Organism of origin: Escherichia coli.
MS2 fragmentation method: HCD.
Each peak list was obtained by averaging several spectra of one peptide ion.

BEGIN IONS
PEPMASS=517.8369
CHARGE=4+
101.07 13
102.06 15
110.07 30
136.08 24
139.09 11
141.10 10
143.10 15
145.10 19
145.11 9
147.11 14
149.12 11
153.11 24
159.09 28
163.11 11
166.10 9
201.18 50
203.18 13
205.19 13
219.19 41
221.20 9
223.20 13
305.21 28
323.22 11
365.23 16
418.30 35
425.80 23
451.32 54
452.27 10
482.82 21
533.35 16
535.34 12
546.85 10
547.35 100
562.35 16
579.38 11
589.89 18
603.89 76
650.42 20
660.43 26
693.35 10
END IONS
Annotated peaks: y1+ at 451.32; y2+ at 579.38; y3+ at 650.42; b1+ at 418.30; b2++ at 425.80; b3++ at 482.82; b4++ at 547.35; b5++ at 603.89; b6++ at 660.43; y2-NH3+ at 562.35; imm. Q at 101.07; imm. E at 102.06; tag ion at 305.21
Top candidate: [iTRAQ8plex]-LK[iTRAQ8plex]NELIVAQK[iTRAQ8plex] [0.99]
PTMs: an iTRAQ 8-plex tag on the N-terminus, an iTRAQ 8-plex tag on K2 and an iTRAQ 8-plex tag on K10; Elemental formula: C73[13C]21H166N23[15N]3O24; Explained intensity: 49%; Backbone bonds with an ion: 9 of 9; Source protein: Uncharacterized protein YgiM (ygiM, P0ADT8); Position in protein: 144-153